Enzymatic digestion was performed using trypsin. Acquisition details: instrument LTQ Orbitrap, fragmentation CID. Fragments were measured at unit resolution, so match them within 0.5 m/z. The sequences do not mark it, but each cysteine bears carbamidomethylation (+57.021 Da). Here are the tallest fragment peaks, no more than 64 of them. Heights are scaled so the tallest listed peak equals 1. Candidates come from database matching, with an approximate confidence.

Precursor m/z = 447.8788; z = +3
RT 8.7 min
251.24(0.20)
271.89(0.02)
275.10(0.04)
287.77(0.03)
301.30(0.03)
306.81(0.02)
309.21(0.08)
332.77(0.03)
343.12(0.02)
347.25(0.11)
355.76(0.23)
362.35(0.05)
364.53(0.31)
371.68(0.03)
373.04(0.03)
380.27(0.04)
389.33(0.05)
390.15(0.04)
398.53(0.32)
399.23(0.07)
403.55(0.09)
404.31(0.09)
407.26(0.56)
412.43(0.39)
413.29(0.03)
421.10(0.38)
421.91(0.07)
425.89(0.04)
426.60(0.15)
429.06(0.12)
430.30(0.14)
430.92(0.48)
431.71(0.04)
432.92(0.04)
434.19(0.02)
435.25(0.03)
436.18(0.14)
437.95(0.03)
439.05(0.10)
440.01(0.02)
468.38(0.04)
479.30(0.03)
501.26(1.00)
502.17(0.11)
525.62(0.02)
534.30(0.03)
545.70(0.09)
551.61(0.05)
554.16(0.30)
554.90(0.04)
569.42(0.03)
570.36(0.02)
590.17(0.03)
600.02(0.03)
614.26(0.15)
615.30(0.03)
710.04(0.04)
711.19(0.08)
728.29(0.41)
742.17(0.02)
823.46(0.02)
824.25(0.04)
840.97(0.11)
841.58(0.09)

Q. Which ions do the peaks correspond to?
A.
501.26	y5
728.29	b7
412.43	b8-H2O++
421.10	b8++
364.53	b7++
355.76	b7-H2O++
251.24	y5++
614.26	y6
429.06	b4
502.17	y5 isotope
841.58	b8
275.10	y3
615.30	y6 isotope
371.68	y7++

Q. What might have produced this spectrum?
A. SM[+15.9949]GHNGQIPEGAK, probability 0.99

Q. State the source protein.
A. 6-phospho-beta-glucosidase (C8U37_11658, A0A2T5IFV2), residues 60 to 72.

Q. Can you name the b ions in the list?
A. b4, b7 and b8.

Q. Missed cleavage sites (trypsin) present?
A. Missed sites: 0.